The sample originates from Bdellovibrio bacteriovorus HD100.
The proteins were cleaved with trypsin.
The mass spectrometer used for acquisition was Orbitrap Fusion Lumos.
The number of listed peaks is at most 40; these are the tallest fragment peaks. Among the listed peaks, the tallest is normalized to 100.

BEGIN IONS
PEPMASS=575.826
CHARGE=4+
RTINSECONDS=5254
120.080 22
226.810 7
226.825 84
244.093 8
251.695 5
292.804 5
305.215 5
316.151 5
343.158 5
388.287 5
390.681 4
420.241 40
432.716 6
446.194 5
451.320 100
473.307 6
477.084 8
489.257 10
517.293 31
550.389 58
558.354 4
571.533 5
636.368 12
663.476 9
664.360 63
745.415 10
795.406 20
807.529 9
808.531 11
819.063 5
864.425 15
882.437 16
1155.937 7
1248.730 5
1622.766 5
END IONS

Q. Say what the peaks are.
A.
mz,ion
120.080,F immonium
244.093,internal DQ
305.215,intact tag
316.151,internal SID
420.241,b1
451.320,y1
473.307,y7-18(2+)
517.293,b2
550.389,y2
636.368,a3
663.476,y3
664.360,b3
795.406,b4
807.529,y5
864.425,b5-18
882.437,b5

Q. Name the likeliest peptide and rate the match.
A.
- (+304.21)-DPFMSIDQVGVGSLVK(+304.21) (confident)